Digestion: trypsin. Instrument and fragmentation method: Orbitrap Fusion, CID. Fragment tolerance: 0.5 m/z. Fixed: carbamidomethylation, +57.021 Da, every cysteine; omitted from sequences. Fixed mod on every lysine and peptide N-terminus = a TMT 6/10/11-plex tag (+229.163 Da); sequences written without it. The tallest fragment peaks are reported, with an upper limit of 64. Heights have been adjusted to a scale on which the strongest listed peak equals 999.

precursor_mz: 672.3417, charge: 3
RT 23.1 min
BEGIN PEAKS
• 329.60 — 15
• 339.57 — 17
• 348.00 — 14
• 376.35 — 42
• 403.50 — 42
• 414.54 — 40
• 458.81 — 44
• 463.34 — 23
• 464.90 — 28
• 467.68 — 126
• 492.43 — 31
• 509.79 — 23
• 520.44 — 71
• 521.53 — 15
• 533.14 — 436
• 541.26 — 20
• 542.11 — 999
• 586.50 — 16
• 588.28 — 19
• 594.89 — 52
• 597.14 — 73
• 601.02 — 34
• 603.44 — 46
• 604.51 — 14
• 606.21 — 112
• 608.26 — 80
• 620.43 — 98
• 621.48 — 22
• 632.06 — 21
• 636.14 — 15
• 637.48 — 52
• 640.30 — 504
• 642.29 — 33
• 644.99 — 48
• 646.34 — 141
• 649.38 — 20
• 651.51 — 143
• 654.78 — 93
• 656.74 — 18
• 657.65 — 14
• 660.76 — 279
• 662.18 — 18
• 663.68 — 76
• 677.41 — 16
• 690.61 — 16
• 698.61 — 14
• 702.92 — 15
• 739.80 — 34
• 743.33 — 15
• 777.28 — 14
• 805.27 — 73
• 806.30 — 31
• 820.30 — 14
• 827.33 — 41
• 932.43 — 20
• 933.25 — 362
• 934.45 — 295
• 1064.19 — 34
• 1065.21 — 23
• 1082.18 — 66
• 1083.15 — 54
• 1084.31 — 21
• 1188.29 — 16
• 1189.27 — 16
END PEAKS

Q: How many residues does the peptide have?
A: Peptide length = 14 residues.

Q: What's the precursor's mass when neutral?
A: Taking the proton mass 1.00728 off the m/z and then multiplying by 3 gives 2014.003 Da.

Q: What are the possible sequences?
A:
1) VYQGQQPGTCM[Oxidation]GSK (99%)

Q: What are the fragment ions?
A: 376.35 -> y1, 463.34 -> y2, 464.90 -> y6 2+, 467.68 -> b6 2+, 492.43 -> b2, 520.44 -> y3, 521.53 -> y3 iso1, 533.14 -> y8-H2O 2+ or y8-NH3 2+, 542.11 -> y8 2+, 594.89 -> b9 2+, 606.21 -> y9 2+, 620.43 -> b3, 621.48 -> b3 iso1, 660.76 -> y10-H2O 2+, 805.27 -> b5, 806.30 -> b5 iso1, 827.33 -> y5, 933.25 -> b6

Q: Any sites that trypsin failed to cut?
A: Missed cleavages: none.

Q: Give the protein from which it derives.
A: Adenine DNA glycosylase (MUTYH, Q9UIF7), residues 493 to 506.

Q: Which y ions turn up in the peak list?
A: y1, y2, y3, y5, y6, y8 and y9.

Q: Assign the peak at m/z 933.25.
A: Peak at m/z 933.25, assigned b6: the first 6 residues (VYQGQQ), charge 1+.